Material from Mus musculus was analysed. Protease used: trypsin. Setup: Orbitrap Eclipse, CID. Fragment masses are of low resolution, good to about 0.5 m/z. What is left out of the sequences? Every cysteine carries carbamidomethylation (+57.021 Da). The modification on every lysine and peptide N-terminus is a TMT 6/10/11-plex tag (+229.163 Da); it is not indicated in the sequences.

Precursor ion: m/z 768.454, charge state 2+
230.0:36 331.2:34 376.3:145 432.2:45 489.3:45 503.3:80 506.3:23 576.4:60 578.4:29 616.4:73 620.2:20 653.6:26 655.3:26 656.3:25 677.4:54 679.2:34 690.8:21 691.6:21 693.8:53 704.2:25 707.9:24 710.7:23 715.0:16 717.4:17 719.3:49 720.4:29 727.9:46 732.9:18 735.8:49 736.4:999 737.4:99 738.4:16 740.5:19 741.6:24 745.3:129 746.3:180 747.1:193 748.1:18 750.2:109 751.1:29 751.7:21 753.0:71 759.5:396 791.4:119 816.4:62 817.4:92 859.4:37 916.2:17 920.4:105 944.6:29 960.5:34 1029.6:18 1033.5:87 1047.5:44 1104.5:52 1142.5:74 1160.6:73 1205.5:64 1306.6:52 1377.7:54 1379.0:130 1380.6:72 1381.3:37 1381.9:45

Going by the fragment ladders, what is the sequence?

Precursor record: m/z 768.454 | charge 2+ | neutral mass 1534.893 Da.

Here is the y series, read from the C-terminus and starting from water plus a proton (19.018):
y1 376.3: +357.3 = K(+229.16)
y2 489.3: +113.0 = L/I
y3 576.4: +87.1 = S
y4 677.4: +101.0 = T
y5 791.4: +114.0 = N
y6 920.4: +129.0 = E
y7 1033.5: +113.1 = L/I
y8 1104.5: +71.0 = A
y9 1205.5: +101.0 = T
Difference between MH+ and the last y ion: 330.4 = T with the terminal +229.16

The b ladder begins at 1.007 (a proton) and is read from the N-terminus:
b1 331.2: +330.2 = T with the terminal +229.16
b2 432.2: +101.0 = T
b3 503.3: +71.1 = A
b4 616.4: +113.1 = L/I
b5 745.3: +128.9 = E
b6 859.4: +114.1 = N
b7 960.5: +101.1 = T
b8 1047.5: +87.0 = S
b9 1160.6: +113.1 = L/I
The gap from the last b ion to the whole peptide (MH+, less water) is 357.3, which corresponds to K(+229.16)

The peptide matched here is TTALENTSIK; its mass is calculated as 1534.897 Da. These steps cannot tell L from I.

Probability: 0.99
Annotation: b1 (331.2); y1 (376.3); b2 (432.2); y2 (489.3); b3 (503.3); y3 (576.4); b4 (616.4); y4 (677.4); b5 (745.3); p-18(2+) (759.5); y5 (791.4); b6 (859.4); y6 (920.4); b7 (960.5); y7 (1033.5); b8 (1047.5); y8 (1104.5); b9-18 (1142.5); b9 (1160.6); y9 (1205.5)